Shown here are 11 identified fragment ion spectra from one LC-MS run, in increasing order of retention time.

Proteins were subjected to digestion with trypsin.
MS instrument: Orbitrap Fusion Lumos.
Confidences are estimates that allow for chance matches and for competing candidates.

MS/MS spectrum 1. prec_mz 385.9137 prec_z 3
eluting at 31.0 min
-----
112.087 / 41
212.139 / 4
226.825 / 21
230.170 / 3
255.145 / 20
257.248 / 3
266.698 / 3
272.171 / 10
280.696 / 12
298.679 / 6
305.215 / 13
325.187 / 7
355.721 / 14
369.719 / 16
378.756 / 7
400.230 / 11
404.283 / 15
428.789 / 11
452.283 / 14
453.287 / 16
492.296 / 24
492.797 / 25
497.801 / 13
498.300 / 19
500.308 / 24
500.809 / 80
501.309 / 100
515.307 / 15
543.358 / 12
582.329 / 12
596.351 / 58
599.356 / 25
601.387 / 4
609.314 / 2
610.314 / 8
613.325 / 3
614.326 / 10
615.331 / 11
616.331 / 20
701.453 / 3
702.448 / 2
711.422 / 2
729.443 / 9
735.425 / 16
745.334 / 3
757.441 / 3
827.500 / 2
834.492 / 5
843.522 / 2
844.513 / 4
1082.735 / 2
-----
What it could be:
  [+304.2071]-VRPVQPR (fairly high)
Bonds covered: 4 of 6
Fragment matches: 112.087 [R-17 immonium], 255.145 [y2-17], 272.171 [y2], 280.696 [b2^2], 298.679 [y5^2], 305.215 [cleaved tag], 325.187 [PVQ internal], 378.756 [b4^2], 400.230 [y3], 404.283 [b1], 543.358 [b2-17], 596.351 [y5], 735.425 [y6-17]

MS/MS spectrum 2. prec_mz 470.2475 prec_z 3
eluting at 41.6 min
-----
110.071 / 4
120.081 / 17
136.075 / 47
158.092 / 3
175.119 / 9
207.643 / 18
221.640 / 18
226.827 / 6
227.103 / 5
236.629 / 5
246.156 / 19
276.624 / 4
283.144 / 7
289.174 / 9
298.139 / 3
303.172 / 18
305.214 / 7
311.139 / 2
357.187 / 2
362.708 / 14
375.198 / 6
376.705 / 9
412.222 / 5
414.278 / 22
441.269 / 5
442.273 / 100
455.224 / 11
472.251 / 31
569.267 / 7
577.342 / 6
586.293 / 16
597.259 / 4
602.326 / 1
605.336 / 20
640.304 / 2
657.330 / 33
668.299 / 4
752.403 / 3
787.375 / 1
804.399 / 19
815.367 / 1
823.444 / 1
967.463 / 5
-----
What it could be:
  [+304.2071]-HYFANPEAR (high)
Bonds covered: 8 of 8
Fragment matches: 110.071 [H immonium], 120.081 [F immonium], 136.075 [Y immonium], 158.092 [y1-17], 175.119 [y1], 221.640 [b1^2], 227.103 [PE internal], 236.629 [y4^2], 246.156 [y2], 283.144 [YF-28 internal], 298.139 [PEA internal], 303.172 [b2^2], 305.214 [cleaved tag], 311.139 [YF internal], 357.187 [y3-18], 375.198 [y3], 376.705 [b3^2], 412.222 [b4^2], 414.278 [a1], 442.273 [b1], 455.224 [y4-17], 472.251 [y4], 569.267 [y5-17], 577.342 [a2], 586.293 [y5], 605.336 [b2], 640.304 [y6-17], 657.330 [y6], 752.403 [b3], 787.375 [y7-17], 804.399 [y7], 823.444 [b4], 967.463 [y8]

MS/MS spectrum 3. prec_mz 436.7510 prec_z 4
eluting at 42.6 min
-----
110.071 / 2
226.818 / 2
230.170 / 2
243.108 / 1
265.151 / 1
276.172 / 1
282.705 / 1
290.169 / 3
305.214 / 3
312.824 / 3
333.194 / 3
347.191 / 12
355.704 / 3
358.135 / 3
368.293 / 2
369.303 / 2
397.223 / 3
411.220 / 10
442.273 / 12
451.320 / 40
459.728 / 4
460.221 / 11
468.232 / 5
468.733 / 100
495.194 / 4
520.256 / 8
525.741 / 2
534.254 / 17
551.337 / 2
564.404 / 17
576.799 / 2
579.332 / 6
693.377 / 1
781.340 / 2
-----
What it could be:
  [+304.2071]-HHNQDMIIK[+304.2071] (high)
Bonds covered: 8 of 8
Fragment matches: 110.071 [H immonium], 243.108 [NQ internal], 282.705 [y2^2], 290.169 [b2^2], 305.214 [cleaved tag], 312.824 [b5^3], 347.191 [b3^2], 358.135 [NQD internal], 411.220 [b4^2], 442.273 [b1], 451.320 [y1], 459.728 [b5-18^2], 460.221 [b5-17^2], 468.733 [b5^2], 495.194 [HNQD internal], 525.741 [b6-17^2], 534.254 [b6^2], 551.337 [a2], 564.404 [y2], 579.332 [b2], 693.377 [b3]

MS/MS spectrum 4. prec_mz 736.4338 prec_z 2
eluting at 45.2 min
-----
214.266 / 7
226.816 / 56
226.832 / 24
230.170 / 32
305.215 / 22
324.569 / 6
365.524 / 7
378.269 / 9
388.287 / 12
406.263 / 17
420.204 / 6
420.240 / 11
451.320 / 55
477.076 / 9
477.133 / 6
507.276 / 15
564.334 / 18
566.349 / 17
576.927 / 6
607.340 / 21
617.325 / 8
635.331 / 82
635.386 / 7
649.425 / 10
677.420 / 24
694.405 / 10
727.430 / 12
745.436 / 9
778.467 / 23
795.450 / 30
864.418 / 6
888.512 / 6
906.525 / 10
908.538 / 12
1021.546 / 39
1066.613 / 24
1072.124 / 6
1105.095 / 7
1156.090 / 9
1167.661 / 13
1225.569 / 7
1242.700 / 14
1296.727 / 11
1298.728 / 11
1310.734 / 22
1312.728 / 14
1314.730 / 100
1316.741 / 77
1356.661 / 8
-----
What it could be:
  [+304.2071]-TGTLTQDK[+304.2071] (high)
Bonds covered: 6 of 7
Fragment matches: 305.215 [cleaved tag], 378.269 [a1], 406.263 [b1], 451.320 [y1], 564.334 [b3], 566.349 [y2], 649.425 [a4], 677.420 [b4], 694.405 [y3], 727.430 [prec-18^2], 778.467 [b5], 795.450 [y4], 888.512 [b6-18], 906.525 [b6], 908.538 [y5], 1021.546 [b7], 1066.613 [y7]

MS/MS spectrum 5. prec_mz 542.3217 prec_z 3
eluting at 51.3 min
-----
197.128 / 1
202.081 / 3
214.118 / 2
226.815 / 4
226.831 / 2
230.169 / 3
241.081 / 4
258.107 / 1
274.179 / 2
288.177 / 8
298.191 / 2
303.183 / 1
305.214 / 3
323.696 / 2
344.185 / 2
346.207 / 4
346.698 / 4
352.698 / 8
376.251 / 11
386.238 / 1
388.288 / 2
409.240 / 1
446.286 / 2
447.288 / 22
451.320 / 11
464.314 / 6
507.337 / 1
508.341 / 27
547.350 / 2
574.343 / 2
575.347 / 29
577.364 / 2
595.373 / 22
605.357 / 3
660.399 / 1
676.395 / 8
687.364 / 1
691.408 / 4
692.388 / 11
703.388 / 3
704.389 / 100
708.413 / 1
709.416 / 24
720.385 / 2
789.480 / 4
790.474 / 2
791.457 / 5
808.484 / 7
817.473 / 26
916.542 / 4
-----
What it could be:
  [+304.2071]-AAQEIVNSGK[+304.2071] (high)
Bonds covered: 9 of 9
Fragment matches: 202.081 [NS internal], 214.118 [VN internal], 258.107 [QE internal], 298.191 [y3^2], 305.214 [cleaved tag], 346.207 [y4-18^2], 346.698 [y4-17^2], 376.251 [b1], 447.288 [b2], 451.320 [y1], 508.341 [y2], 547.350 [a3], 575.347 [b3], 577.364 [y3-18], 595.373 [y3], 676.395 [a4], 687.364 [b4-17], 691.408 [y4-18], 692.388 [y4-17], 704.389 [b4], 709.416 [y4], 789.480 [a5], 790.474 [y5-18], 791.457 [y5-17], 808.484 [y5], 817.473 [b5], 916.542 [b6]

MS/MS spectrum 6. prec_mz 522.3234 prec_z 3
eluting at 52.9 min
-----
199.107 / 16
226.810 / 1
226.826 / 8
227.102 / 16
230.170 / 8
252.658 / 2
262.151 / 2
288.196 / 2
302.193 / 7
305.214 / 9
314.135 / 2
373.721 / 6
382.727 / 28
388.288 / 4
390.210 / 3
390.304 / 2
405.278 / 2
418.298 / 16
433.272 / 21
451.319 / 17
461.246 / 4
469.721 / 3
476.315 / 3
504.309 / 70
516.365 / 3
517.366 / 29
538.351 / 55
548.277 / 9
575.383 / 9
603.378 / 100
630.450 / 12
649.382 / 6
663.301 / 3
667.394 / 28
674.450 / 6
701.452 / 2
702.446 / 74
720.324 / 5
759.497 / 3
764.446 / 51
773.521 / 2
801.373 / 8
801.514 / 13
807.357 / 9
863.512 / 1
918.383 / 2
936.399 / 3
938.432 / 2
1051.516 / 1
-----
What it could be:
  [+304.2071]-QAVVVPESK[+304.2071] (high)
Bonds covered: 8 of 8
Fragment matches: 199.107 [PE-28 internal], 227.102 [PE internal], 305.214 [cleaved tag], 314.135 [PES internal], 373.721 [y4-18^2], 382.727 [y4^2], 405.278 [a1], 433.272 [b1], 451.319 [y1], 476.315 [a2], 504.309 [b2], 538.351 [y2], 575.383 [a3], 603.378 [b3], 649.382 [y3-18], 667.394 [y3], 674.450 [a4], 702.446 [b4], 764.446 [y4], 773.521 [a5], 801.514 [b5], 863.512 [y5]
Probably mixed in: [+304.2071]-LVIESGDSAQSR (3+), giving 262.151 [y2], 390.210 [y3], 461.246 [y4], 517.366 [b2], 548.277 [y5], 630.450 [b3], 663.301 [y6], 720.324 [y7], 759.497 [b4], 807.357 [y8], 936.399 [y9]

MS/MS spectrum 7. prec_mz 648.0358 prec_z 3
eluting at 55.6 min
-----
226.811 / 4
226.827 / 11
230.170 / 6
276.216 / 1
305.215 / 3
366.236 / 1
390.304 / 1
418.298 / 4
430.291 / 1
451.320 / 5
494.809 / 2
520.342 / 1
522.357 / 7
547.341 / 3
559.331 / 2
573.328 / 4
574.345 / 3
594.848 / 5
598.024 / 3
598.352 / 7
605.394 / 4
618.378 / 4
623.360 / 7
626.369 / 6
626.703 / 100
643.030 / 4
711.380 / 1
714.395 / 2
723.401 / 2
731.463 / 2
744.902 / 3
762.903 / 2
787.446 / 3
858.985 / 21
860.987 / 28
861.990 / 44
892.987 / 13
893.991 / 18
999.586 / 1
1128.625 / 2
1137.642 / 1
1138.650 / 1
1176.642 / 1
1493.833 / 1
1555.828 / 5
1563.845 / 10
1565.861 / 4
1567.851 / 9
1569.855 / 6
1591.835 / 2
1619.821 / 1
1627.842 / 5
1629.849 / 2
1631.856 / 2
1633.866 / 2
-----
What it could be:
  [+304.2071]-LEALREEQM[+15.9949]AK[+304.2071] (fairly high)
Bonds covered: 7 of 10
Fragment matches: 305.215 [cleaved tag], 390.304 [a1], 418.298 [b1], 451.320 [y1], 522.357 [y2], 547.341 [b2], 573.328 [b7^2], 605.394 [y3-64], 618.378 [b3], 626.703 [prec-64^3], 731.463 [b4], 762.903 [y10^2], 999.586 [b6-17], 1128.625 [b7-17]

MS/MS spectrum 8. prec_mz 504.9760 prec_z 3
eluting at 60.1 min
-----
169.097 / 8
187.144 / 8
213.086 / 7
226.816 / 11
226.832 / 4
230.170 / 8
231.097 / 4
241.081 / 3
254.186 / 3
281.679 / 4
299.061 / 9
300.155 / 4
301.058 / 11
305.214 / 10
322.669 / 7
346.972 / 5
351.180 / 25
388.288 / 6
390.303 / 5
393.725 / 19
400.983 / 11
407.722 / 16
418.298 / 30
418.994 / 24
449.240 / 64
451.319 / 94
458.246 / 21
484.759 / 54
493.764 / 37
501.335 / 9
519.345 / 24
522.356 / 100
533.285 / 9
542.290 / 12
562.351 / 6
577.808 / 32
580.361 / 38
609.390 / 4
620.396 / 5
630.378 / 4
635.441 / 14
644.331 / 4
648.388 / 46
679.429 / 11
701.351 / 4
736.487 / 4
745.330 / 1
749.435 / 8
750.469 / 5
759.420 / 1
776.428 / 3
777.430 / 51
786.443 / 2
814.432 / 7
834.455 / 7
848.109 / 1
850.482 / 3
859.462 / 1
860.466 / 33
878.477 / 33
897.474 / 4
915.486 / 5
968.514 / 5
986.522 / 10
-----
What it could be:
  [+304.2071]-ITEETLAK[+304.2071] (high)
Bonds covered: 7 of 7
Fragment matches: 213.086 [TE-18 internal], 231.097 [TE internal], 305.214 [cleaved tag], 390.303 [a1], 418.298 [b1], 451.319 [y1], 501.335 [b2-18], 519.345 [b2], 522.356 [y2], 620.396 [a3], 630.378 [b3-18], 635.441 [y3], 648.388 [b3], 736.487 [y4], 749.435 [a4], 759.420 [b4-18], 777.430 [b4], 850.482 [a5], 860.466 [b5-18], 878.477 [b5]
Probably mixed in: [+304.2071]-SHDGLTAPAIAVEK[+304.2071] (4+), giving 580.361 [y2], 644.331 [b3], 679.429 [y3], 701.351 [b4], 750.469 [y4], 814.432 [b5], 915.486 [b6], 986.522 [b7]

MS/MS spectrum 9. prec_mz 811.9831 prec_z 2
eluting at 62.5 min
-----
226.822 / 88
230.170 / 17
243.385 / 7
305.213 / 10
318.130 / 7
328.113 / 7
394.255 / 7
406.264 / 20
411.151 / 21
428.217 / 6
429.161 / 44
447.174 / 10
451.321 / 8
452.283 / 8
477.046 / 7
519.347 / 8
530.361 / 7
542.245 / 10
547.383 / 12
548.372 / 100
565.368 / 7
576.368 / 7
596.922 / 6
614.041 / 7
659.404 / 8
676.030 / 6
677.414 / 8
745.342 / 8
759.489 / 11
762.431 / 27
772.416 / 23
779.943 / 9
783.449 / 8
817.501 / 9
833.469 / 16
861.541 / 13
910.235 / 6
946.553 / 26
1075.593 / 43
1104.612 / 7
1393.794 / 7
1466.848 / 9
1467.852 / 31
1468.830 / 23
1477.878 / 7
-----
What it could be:
  [+304.2071]-TLGADALEPK[+304.2071] (high)
Bonds covered: 8 of 9
Fragment matches: 305.213 [cleaved tag], 406.264 [b1], 451.321 [y1], 519.347 [b2], 530.361 [y2-18], 548.372 [y2], 576.368 [b3], 659.404 [y3-18], 677.414 [y3], 762.431 [b5], 833.469 [b6], 861.541 [y5], 946.553 [b7], 1075.593 [b8], 1104.612 [y8]

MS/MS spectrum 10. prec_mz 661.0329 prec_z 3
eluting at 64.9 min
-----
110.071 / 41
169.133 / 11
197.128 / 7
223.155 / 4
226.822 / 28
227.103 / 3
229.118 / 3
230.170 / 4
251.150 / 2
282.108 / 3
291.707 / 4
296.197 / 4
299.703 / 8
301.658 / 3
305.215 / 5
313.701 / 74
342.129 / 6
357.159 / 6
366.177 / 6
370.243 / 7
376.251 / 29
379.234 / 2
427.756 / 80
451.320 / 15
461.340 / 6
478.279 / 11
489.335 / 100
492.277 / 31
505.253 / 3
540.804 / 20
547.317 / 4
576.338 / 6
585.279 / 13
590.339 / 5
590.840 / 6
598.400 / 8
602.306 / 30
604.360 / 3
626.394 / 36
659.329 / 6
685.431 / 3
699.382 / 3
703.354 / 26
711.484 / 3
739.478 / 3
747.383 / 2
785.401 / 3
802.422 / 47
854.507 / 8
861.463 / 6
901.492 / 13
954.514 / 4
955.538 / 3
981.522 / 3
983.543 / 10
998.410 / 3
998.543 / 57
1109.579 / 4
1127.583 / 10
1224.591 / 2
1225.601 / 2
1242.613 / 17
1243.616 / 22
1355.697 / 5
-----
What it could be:
  [+304.2071]-AIHIDEPVVTPMQAR (high)
Bonds covered: 11 of 14
Fragment matches: 110.071 [H immonium], 169.133 [PV-28 internal], 197.128 [PV internal], 223.155 [IH-28 internal], 227.103 [EP internal], 229.118 [ID internal], 251.150 [IH internal], 296.197 [PVV internal], 301.658 [y5^2], 305.215 [cleaved tag], 313.701 [b3^2], 342.129 [DEP internal], 357.159 [PMQ internal], 366.177 [HID internal], 370.243 [b4^2], 376.251 [b1], 427.756 [b5^2], 461.340 [a2], 489.335 [b2], 492.277 [b6^2], 505.253 [y4], 540.804 [b7^2], 585.279 [y5-17], 590.339 [b8^2], 590.840 [b8^2 M+1], 598.400 [a3], 602.306 [y5], 626.394 [b3], 703.354 [y6], 711.484 [a4], 739.478 [b4], 785.401 [y7-17], 802.422 [y7], 854.507 [b5], 901.492 [y8], 981.522 [y9-17], 983.543 [b6], 998.543 [y9], 1109.579 [y10-18], 1127.583 [y10], 1224.591 [y11-18], 1225.601 [y11-18 M+1], 1242.613 [y11], 1243.616 [y11 M+1], 1355.697 [y12]

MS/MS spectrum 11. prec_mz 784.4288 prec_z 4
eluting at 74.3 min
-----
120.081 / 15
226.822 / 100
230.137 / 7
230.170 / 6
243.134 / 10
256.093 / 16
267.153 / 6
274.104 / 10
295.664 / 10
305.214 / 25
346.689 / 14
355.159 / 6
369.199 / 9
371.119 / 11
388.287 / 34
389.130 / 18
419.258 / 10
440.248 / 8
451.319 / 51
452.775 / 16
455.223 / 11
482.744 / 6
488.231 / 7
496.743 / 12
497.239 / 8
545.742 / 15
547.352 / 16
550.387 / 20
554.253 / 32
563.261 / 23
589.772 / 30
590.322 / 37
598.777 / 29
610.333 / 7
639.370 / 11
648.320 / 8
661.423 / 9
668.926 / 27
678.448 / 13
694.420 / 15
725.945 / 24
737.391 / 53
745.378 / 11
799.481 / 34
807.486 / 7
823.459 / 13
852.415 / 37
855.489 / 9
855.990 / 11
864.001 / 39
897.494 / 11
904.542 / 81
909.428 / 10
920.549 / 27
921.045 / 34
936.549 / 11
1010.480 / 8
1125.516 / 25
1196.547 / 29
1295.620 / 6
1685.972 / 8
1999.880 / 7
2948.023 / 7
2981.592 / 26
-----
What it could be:
  [+304.2071]-NNGFDGTDAVLEFNK[+304.2071]PEQVK[+304.2071] (high)
Bonds covered: 18 of 19
Fragment matches: 120.081 [F immonium], 243.134 [LE internal], 256.093 [DGT-18 internal], 274.104 [DGT internal], 305.214 [cleaved tag], 355.159 [PEQ internal], 389.130 [DGTD internal], 419.258 [b1], 451.319 [y1], 452.775 [y5^2], 547.352 [NK[+304.2071] internal], 550.387 [y2], 590.322 [b3], 661.423 [y3-17], 668.926 [y6^2], 678.448 [y3], 694.420 [FNK[+304.2071] internal], 725.945 [y7^2], 737.391 [b4], 799.481 [y8^2], 807.486 [y4], 823.459 [EFNK[+304.2071] internal], 852.415 [b5], 855.489 [y9-17^2], 855.990 [y9-17^2 M+1], 864.001 [y9^2], 904.542 [y5], 909.428 [b6], 920.549 [y10^2], 921.045 [y10^2 M+1], 1010.480 [b7], 1125.516 [b8], 1196.547 [b9], 1295.620 [b10]